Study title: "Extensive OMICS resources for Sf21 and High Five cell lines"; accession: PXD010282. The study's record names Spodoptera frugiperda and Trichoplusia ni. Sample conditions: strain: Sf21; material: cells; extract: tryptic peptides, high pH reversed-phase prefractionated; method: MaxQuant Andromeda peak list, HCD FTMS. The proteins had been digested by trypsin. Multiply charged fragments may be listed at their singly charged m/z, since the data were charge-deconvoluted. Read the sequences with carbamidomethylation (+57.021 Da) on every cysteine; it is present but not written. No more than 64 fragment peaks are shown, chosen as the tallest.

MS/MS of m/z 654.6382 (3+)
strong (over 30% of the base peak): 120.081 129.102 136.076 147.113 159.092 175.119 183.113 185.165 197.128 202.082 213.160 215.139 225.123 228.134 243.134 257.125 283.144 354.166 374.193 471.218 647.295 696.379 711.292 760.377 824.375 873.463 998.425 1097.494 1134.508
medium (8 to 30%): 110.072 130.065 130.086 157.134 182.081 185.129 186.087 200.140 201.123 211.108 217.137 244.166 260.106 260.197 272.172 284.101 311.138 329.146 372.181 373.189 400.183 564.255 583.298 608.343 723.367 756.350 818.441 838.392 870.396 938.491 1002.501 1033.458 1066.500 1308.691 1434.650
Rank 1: LNWNSNVTYNHDDELK (near certain, 99%)
PTMs: none
Theoretical neutral mass: 1960.8915 Da
Error: +0.6 ppm
Share of listed intensity explained: 25%
Backbone bonds with an ion: 8 of 15
Measured neutral mass: 1960.893 Da
Order not shown by the fragments: L1-N2, W3-N4, S5-V7, H11-E14
Matched peaks:
- 136.076: imm(Y)
- 159.092: imm(W)
- 147.113: y(1)
- 1134.508: y(9)
- 129.102: y(1)-H2O
- 228.134: b(2)
- 110.072: imm(H)
- 200.140: a(2)
- 1033.458: y(8)
- 211.108: b(2)-NH3
- 130.086: y(1)-NH3
- 260.197: y(2)
- 756.350: y(6)
- 1434.650: y(12)
- 870.396: y(7)